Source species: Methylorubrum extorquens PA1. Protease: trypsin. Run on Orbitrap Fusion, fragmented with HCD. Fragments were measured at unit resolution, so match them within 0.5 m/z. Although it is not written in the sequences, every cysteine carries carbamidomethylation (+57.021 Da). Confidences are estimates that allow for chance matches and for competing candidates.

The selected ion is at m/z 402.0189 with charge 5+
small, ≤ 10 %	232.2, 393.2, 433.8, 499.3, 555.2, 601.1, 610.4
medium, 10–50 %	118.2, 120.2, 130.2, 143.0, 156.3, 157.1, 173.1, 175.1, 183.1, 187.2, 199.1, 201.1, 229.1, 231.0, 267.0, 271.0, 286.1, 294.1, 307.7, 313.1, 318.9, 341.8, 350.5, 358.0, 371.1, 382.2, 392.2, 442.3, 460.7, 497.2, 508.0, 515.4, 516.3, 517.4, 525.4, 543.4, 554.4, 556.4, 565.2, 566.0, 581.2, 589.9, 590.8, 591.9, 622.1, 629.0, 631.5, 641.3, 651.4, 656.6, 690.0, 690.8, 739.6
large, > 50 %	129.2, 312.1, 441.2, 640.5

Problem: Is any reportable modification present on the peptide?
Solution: No, there is none to report.

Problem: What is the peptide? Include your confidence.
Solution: {"LDGDKVVTEERIPLEHR": "99%"}

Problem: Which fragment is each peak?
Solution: 175.1 -> y1; 312.1 -> y2; 441.2 -> y3; 554.4 -> y4; 651.4 -> y5; 525.4 -> y8 2+; 589.9 -> y9 2+; 640.5 -> y10 2+; 690.0 -> y11 2+; 739.6 -> y12 2+; 229.1 -> b2; 286.1 -> b3; 622.1 -> b11 2+; 294.1 -> y2-H2O; 442.3 -> y3 iso1

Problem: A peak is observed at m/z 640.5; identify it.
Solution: mz=640.5; ion=y10 2+; description=the last 10 residues (TEERIPLEHR), charge 2+